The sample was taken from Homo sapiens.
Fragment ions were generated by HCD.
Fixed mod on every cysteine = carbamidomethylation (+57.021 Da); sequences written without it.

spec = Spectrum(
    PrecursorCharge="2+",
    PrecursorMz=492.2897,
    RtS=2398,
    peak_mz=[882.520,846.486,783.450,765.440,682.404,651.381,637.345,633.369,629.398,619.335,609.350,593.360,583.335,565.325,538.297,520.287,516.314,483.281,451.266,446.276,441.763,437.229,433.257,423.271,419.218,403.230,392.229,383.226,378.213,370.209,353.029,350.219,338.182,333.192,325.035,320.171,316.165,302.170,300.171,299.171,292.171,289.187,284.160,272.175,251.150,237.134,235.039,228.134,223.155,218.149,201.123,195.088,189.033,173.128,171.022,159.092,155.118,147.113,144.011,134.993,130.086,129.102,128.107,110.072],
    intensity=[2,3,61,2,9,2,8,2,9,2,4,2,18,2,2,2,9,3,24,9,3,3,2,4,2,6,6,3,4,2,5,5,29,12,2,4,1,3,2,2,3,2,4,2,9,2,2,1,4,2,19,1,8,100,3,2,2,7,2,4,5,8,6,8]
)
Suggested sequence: TVTVHLWK, 99%
PTMs: none
Molecular formula: C47H74N12O11
Calculated monoisotopic mass: 982.5600 Da
Precursor mass error: +4.9 ppm
Bonds covered: 7 of 7
From protein: Inositol hexakisphosphate kinase 3 (IP6K3, Q96PC2)
Location: 68-75
Protein's organism: Homo sapiens
Observed mass: 982.565 Da
Residues the ladder does not order: none
Marked peaks: 173.128: a(2) | 783.450: y(6) | 338.182: int(TVH) | 451.266: int(TVHL) | 201.123: b(2) | 583.335: y(4) | 333.192: y(2) | 446.276: y(3) | 682.404: y(5) | 251.150: int(HL) | 129.102: y(1)-H2O | 110.072: imm. H | 147.113: y(1) | 392.229: y(6)(2+) | 130.086: y(1)-NH3 | 350.219: int(VHL) | 284.160: b(3)-H2O | 223.155: int(HL-CO) | 320.171: int(TVH-H2O) | 302.170: b(3) | 441.763: y(7)(2+) | 483.281: prec-H2O(2+) | 437.229: int(HLW) | 383.226: b(4)-H2O | 292.171: y(4)(2+) | 300.171: int(LW) | 882.520: y(7) | 651.381: b(6) | 538.297: b(5) | 565.325: y(4)-H2O | 237.134: int(VH) | 765.440: y(6)-H2O | 159.092: imm. W | 633.369: b(6)-H2O | 520.287: b(5)-H2O | 272.175: int(LW-CO) | 316.165: y(2)-NH3